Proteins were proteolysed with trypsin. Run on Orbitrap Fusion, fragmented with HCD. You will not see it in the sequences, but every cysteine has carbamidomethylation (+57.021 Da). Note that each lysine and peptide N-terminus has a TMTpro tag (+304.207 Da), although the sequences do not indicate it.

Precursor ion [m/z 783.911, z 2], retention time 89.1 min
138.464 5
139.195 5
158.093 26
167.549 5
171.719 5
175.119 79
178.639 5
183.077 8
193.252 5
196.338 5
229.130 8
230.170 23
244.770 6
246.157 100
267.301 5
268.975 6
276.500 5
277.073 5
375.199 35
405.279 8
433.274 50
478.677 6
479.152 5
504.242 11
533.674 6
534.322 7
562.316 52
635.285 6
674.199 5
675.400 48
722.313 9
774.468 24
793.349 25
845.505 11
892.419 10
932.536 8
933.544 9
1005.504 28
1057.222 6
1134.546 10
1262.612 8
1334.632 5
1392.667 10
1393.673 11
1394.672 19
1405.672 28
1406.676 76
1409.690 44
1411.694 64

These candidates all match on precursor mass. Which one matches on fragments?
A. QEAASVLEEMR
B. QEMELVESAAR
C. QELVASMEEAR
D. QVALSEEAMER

C - QELVASMEEAR. Tally of matched b and y ions: 5 for A, 6 for B, 16 for C and 5 for D.

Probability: 99%
Identified fragments: 158.093 (y1-NH3); 175.119 (y1); 229.130 (y2-NH3); 246.157 (y2); 375.199 (y3); 405.279 (a1); 433.274 (b1); 504.242 (y4); 534.322 (a2); 562.316 (b2); 635.285 (y5); 675.400 (b3); 722.313 (y6); 774.468 (b4); 793.349 (y7); 845.505 (b5); 892.419 (y8); 932.536 (b6); 933.544 (b6 isotope); 1005.504 (y9); 1134.546 (y10)